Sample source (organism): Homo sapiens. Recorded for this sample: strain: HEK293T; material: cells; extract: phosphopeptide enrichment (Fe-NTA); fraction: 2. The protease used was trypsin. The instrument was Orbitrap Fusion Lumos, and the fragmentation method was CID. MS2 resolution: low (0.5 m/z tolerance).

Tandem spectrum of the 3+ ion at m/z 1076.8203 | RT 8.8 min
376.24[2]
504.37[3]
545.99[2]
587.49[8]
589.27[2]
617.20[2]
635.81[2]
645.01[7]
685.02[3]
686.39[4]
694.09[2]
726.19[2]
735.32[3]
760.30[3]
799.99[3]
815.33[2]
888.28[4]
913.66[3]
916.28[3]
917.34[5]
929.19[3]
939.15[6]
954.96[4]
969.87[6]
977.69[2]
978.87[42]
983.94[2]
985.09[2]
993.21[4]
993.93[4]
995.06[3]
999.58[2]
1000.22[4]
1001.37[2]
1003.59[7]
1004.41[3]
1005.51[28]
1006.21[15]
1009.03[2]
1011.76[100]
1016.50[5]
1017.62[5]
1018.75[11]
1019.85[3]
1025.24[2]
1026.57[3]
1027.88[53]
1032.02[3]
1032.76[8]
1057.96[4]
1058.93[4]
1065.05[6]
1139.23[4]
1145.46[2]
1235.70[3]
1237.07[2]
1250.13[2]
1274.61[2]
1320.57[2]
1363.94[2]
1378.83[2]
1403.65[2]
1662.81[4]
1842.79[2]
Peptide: [TMT6plex]-SASNGSK[TMT6plex]T[Phospho]DT[Phospho]EEEEEQQQQQK[TMT6plex], very weak; [TMT6plex]-SASNGS[Phospho]K[TMT6plex]TDT[Phospho]EEEEEQQQQQK[TMT6plex], very weak; [TMT6plex]-S[Phospho]ASNGSK[TMT6plex]TDT[Phospho]EEEEEQQQQQK[TMT6plex], very weak
Measured neutral mass: 3227.439 Da
Explained peaks, taking the likeliest candidate: 587.49 = b(8)-98^2+ | 645.01 = b(9)-98^2+ | 1016.50 = y(6) | 993.93 = b(14)-98^2+ | 1057.96 = b(15)-98^2+ | 799.99 = b(11)-98^2+ | 735.32 = b(10)-98^2+ | 760.30 = y(4) | 929.19 = b(13)-98^2+ | 504.37 = y(2) | 1250.13 = b(18)-98^2+ | 1842.79 = y(12) | 376.24 = y(1) | 1145.46 = y(7) | 999.58 = y(6)-17 | 1403.65 = y(9) | 1274.61 = y(8) | 589.27 = b(4)